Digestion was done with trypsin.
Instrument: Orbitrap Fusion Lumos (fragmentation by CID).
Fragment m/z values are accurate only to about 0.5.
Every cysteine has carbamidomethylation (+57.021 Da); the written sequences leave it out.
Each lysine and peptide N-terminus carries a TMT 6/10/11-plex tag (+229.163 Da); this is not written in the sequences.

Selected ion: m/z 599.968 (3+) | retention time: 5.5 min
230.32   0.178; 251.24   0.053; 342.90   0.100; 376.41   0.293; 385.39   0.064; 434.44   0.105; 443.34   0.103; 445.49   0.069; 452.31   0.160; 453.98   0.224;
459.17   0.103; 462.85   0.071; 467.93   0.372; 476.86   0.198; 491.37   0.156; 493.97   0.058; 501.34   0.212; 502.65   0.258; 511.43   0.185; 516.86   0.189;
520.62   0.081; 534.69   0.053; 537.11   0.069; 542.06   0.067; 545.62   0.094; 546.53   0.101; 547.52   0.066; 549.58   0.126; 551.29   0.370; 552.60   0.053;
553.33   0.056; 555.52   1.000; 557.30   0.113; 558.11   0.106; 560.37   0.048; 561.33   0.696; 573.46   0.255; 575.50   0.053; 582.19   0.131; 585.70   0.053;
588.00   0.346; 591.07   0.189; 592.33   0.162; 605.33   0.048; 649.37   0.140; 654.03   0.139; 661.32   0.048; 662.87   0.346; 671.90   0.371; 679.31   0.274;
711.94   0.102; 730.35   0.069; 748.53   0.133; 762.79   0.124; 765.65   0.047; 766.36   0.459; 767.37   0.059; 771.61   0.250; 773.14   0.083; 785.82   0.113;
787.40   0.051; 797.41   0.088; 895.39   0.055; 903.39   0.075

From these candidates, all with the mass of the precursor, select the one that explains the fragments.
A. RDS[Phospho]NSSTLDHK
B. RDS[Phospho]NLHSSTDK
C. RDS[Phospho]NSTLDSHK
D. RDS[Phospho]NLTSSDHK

B, which is RDS[Phospho]NLHSSTDK. Matched b and y ions stand at 6 for A, 15 for B, 6 for C and 10 for D.

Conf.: 99%
Fragment ions:
ion	m/z
y5	766.36
b6-H3PO4 2+	467.93
b7-H2O 2+	551.29
b10-H3PO4 2+	662.87
y1	376.41
y4	679.31
b2	501.34
b6 2+	516.86
b7-H3PO4 2+	511.43
y3	592.33
y6 2+	452.31
y2	491.37
y9 2+	649.37
b10 2+	711.94
b4-H3PO4 2+	342.90
b5-H3PO4	797.41
y6	903.39
y5 isotope	767.37
b5	895.39
b2 2+	251.24
y4-H2O	661.32
b9-H3PO4 2+	605.33
b7 2+	560.37